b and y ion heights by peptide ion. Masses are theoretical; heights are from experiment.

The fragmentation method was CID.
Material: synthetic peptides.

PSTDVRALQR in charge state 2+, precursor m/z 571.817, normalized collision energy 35
Masse 175.12, Int. 4 <y1>
Masse 286.14, Int. 2 <b3>
Masse 303.18, Int. 1 <y2>
Masse 371.74, Int. 100 <y6++>
Masse 401.17, Int. 7 <b4>
Masse 416.26, Int. 2 <y3>
Masse 420.73, Int. 1 <b8++>
Masse 429.25, Int. 3 <y7++>
Masse 479.78, Int. 3 <y8++>
Masse 484.76, Int. 2 <b9++>
Masse 487.30, Int. 10 <y4>
Masse 500.24, Int. 1 <b5>
Masse 523.29, Int. 5 <y9++>
Masse 643.40, Int. 1 <y5>
Masse 656.34, Int. 3 <b6>
Masse 727.37, Int. 1 <b7>
Masse 742.47, Int. 6 <y6>
Masse 840.46, Int. 4 <b8>
Masse 968.52, Int. 14 <b9>

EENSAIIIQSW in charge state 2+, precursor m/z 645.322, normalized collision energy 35
Masse 205.10, Int. 15 <y1>
Masse 259.09, Int. 2 <b2>
Masse 292.13, Int. 16 <y2>
Masse 373.14, Int. 4 <b3>
Masse 420.19, Int. 49 <y3>
Masse 460.17, Int. 3 <b4>
Masse 531.20, Int. 15 <b5>
Masse 533.27, Int. 100 <y4>
Masse 757.37, Int. 82 <b7>
Masse 759.44, Int. 13 <y6>
Masse 830.48, Int. 1 <y7>
Masse 870.46, Int. 41 <b8>
Masse 917.51, Int. 1 <y8>
Masse 998.52, Int. 16 <b9>
Masse 1085.55, Int. 45 <b10>
Masse 1160.59, Int. 3 <y10>

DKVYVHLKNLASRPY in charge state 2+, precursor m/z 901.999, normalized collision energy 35
Masse 279.13, Int. 1 <y2>
Masse 343.20, Int. 6 <b3>
Masse 435.24, Int. 6 <y3>
Masse 492.29, Int. 6 <b8++>
Masse 506.26, Int. 10 <b4>
Masse 522.27, Int. 16 <y4>
Masse 531.31, Int. 2 <y9++>
Masse 549.31, Int. 5 <b9++>
Masse 593.30, Int. 19 <y5>
Masse 599.84, Int. 7 <y10++>
Masse 605.33, Int. 20 <b5>
Masse 641.37, Int. 7 <b11++>
Masse 649.37, Int. 5 <y11++>
Masse 684.89, Int. 1 <b12++>
Masse 706.39, Int. 17 <y6>
Masse 730.90, Int. 42 <y12++>
Masse 742.39, Int. 27 <b6>
Masse 762.94, Int. 69 <b13++>
Masse 780.44, Int. 31 <y13++>
Masse 811.46, Int. 5 <b14++>
Masse 820.43, Int. 51 <y7>
Masse 844.49, Int. 85 <y14++>
Masse 855.47, Int. 44 <b7>
Masse 948.53, Int. 63 <y8>
Masse 983.57, Int. 14 <b8>
Masse 1061.61, Int. 53 <y9>
Masse 1097.61, Int. 2 <b9>
Masse 1198.67, Int. 100 <y10>
Masse 1210.69, Int. 11 <b10>
Masse 1281.73, Int. 15 <b11>
Masse 1297.74, Int. 26 <y11>
Masse 1368.76, Int. 4 <b12>
Masse 1460.80, Int. 15 <y12>
Masse 1524.86, Int. 2 <b13>

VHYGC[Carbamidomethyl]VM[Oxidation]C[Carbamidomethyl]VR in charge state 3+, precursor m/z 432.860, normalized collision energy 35
Masse 175.12, Int. 18 <y1>
Masse 217.61, Int. 4 <y3++>
Masse 237.13, Int. 9 <b2>
Masse 274.19, Int. 12 <y2>
Masse 291.13, Int. 30 <y4++>
Masse 309.13, Int. 12 <b5++>
Masse 340.66, Int. 35 <y5++>
Masse 358.66, Int. 42 <b6++>
Masse 400.20, Int. 12 <b3>
Masse 420.68, Int. 3 <y6++>
Masse 449.19, Int. 3 <y7++>
Masse 457.22, Int. 2 <b4>
Masse 512.20, Int. 11 <b8++>
Masse 530.72, Int. 20 <y8++>
Masse 561.73, Int. 14 <b9++>
Masse 581.25, Int. 100 <y4>
Masse 617.25, Int. 39 <b5>
Masse 680.32, Int. 7 <y5>
Masse 716.32, Int. 21 <b6>
Masse 863.35, Int. 3 <b7>

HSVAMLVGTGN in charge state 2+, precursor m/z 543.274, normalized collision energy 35
Masse 190.08, Int. 7 <y2>
Masse 348.15, Int. 44 <y4>
Masse 369.70, Int. 41 <b7++>
Masse 395.20, Int. 4 <b4>
Masse 447.22, Int. 26 <y5>
Masse 448.74, Int. 7 <b9++>
Masse 477.25, Int. 15 <b10++>
Masse 526.24, Int. 15 <b5>
Masse 560.30, Int. 15 <y6>
Masse 639.33, Int. 30 <b6>
Masse 738.40, Int. 100 <b7>
Masse 795.42, Int. 7 <b8>
Masse 896.47, Int. 19 <b9>
Masse 953.49, Int. 22 <b10>

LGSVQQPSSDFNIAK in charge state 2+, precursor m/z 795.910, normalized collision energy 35
Masse 357.21, Int. 1 <b4>
Masse 445.28, Int. 2 <y4>
Masse 485.27, Int. 4 <b5>
Masse 489.75, Int. 2 <y9++>
Masse 592.35, Int. 5 <y5>
Masse 613.33, Int. 14 <b6>
Masse 617.81, Int. 2 <y11++>
Masse 667.34, Int. 2 <y12++>
Masse 707.37, Int. 2 <y6>
Masse 710.38, Int. 2 <b7>
Masse 739.37, Int. 1 <y14++>
Masse 881.44, Int. 3 <y8>
Masse 978.49, Int. 100 <y9>
Masse 999.47, Int. 3 <b10>
Masse 1106.55, Int. 14 <y10>
Masse 1234.61, Int. 9 <y11>
Masse 1260.59, Int. 1 <b12>
Masse 1373.67, Int. 4 <b13>
Masse 1444.71, Int. 2 <b14>

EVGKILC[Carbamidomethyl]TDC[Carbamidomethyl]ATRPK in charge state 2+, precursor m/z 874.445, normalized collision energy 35
Masse 400.27, Int. 7 <y3>
Masse 414.23, Int. 7 <b4>
Masse 501.31, Int. 12 <y4>
Masse 527.32, Int. 14 <b5>
Masse 572.35, Int. 8 <y5>
Masse 624.29, Int. 3 <b11++>
Masse 640.40, Int. 12 <b6>
Masse 667.83, Int. 10 <y11++>
Masse 674.82, Int. 3 <b12++>
Masse 732.38, Int. 92 <y6>
Masse 752.87, Int. 20 <b13++>
Masse 760.39, Int. 42 <y13++>
Masse 800.43, Int. 12 <b7>
Masse 801.39, Int. 36 <b14++>
Masse 809.92, Int. 17 <y14++>
Masse 847.41, Int. 24 <y7>
Masse 901.48, Int. 3 <b8>
Masse 948.46, Int. 29 <y8>
Masse 1016.51, Int. 36 <b9>
Masse 1108.49, Int. 59 <y9>
Masse 1176.54, Int. 3 <b10>
Masse 1221.57, Int. 100 <y10>
Masse 1247.58, Int. 3 <b11>
Masse 1334.66, Int. 42 <y11>
Masse 1348.62, Int. 3 <b12>
Masse 1504.72, Int. 12 <b13>

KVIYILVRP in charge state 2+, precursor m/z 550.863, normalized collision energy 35
Masse 228.17, Int. 6 <b2>
Masse 272.17, Int. 9 <y2>
Masse 341.25, Int. 9 <b3>
Masse 371.24, Int. 14 <y3>
Masse 380.74, Int. 1 <y6++>
Masse 437.28, Int. 5 <y7++>
Masse 484.32, Int. 35 <y4>
Masse 486.82, Int. 9 <y8++>
Masse 493.33, Int. 100 <b8++>
Masse 504.32, Int. 13 <b4>
Masse 597.41, Int. 30 <y5>
Masse 617.40, Int. 15 <b5>
Masse 730.49, Int. 9 <b6>
Masse 760.47, Int. 59 <y6>
Masse 829.55, Int. 8 <b7>
Masse 873.56, Int. 83 <y7>
Masse 972.62, Int. 47 <y8>
Masse 985.66, Int. 8 <b8>

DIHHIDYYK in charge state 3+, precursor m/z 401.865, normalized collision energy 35
Masse 147.11, Int. 1 <y1>
Masse 183.59, Int. 2 <b3++>
Masse 229.12, Int. 4 <b2>
Masse 252.12, Int. 1 <b4++>
Masse 294.64, Int. 2 <y4++>
Masse 308.66, Int. 2 <b5++>
Masse 310.18, Int. 1 <y2>
Masse 351.18, Int. 7 <y5++>
Masse 366.18, Int. 10 <b3>
Masse 419.71, Int. 13 <y6++>
Masse 447.71, Int. 1 <b7++>
Masse 473.24, Int. 9 <y3>
Masse 488.24, Int. 100 <y7++>
Masse 503.24, Int. 10 <b4>
Masse 529.24, Int. 3 <b8++>
Masse 544.78, Int. 1 <y8++>
Masse 588.27, Int. 9 <y4>
Masse 701.35, Int. 4 <y5>
Masse 731.35, Int. 1 <b6>
Masse 838.41, Int. 2 <y6>
Masse 894.41, Int. 2 <b7>

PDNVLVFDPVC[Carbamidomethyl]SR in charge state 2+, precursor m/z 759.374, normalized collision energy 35
Masse 262.15, Int. 1 <y2>
Masse 327.13, Int. 10 <b3>
Masse 422.18, Int. 3 <y3>
Masse 426.20, Int. 18 <b4>
Masse 521.25, Int. 2 <y4>
Masse 539.28, Int. 24 <b5>
Masse 618.30, Int. 51 <y5>
Masse 638.35, Int. 40 <b6>
Masse 733.33, Int. 33 <y6>
Masse 785.42, Int. 11 <b7>
Masse 880.40, Int. 100 <y7>
Masse 900.45, Int. 30 <b8>
Masse 979.47, Int. 61 <y8>
Masse 1092.55, Int. 46 <y9>
Masse 1096.57, Int. 3 <b10>
Masse 1191.62, Int. 3 <y10>
Masse 1256.60, Int. 2 <b11>
Masse 1305.66, Int. 2 <y11>

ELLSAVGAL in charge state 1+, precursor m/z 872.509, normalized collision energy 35
Masse 359.23, Int. 3 <y4>
Masse 430.27, Int. 3 <y5>
Masse 514.29, Int. 10 <b5>
Masse 517.30, Int. 6 <y6>
Masse 613.36, Int. 44 <b6>
Masse 630.38, Int. 5 <y7>
Masse 670.38, Int. 15 <b7>
Masse 741.41, Int. 100 <b8>
Masse 743.47, Int. 2 <y8>